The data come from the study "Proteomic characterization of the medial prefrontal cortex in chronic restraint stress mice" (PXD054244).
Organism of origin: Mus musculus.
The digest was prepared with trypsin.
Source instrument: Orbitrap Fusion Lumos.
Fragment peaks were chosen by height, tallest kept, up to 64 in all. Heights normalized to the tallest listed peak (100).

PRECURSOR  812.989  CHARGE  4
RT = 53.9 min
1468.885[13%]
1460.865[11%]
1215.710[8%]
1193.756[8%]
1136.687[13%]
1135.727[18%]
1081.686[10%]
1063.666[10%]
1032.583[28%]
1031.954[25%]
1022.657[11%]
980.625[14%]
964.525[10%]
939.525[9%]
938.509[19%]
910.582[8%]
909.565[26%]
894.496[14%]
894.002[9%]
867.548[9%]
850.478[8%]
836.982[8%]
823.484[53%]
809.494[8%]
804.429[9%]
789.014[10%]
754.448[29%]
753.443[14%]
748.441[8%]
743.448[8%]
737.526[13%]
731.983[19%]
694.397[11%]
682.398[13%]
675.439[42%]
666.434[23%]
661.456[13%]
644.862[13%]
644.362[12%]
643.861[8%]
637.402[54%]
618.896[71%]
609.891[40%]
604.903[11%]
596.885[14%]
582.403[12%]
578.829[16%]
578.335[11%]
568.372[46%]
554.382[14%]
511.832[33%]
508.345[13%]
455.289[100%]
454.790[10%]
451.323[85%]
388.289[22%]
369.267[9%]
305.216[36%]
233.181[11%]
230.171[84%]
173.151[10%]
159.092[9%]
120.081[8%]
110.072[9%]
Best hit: [TMTpro]-K[TMTpro]GDILTLLNSTNK[TMTpro]DWWK[TMTpro]
Conf.: almost certain
Elemental formula: C125[13C]28H246N28[15N]8O39; Calculated monoisotopic mass: 3247.9075 Da; Source protein: Spectrin alpha chain, non-erythrocytic 1 (Sptan1, P16546); Location: 990-1006; Species: Mus musculus; Measured neutral mass: 3247.927 Da
Peak assignments: 159.092 = W immonium | 305.216 = tag ion | 369.267 = b1(2+) | 451.323 = y1 | 455.289 = b3(2+) | 511.832 = b4(2+) | 568.372 = b5(2+) | 609.891 = b6-H2O(2+) | 618.896 = b6(2+) | 637.402 = y2 | 666.434 = b7-H2O(2+) | 675.439 = b7(2+) | 731.983 = b8(2+) | 737.526 = b1 | 789.014 = b9(2+) | 809.494 = b14(3+) | 823.484 = y3 | 836.982 = y8(2+) | 894.002 = y9(2+) | 909.565 = b3 | 938.509 = y4 | 1022.657 = b4 | 1135.727 = b5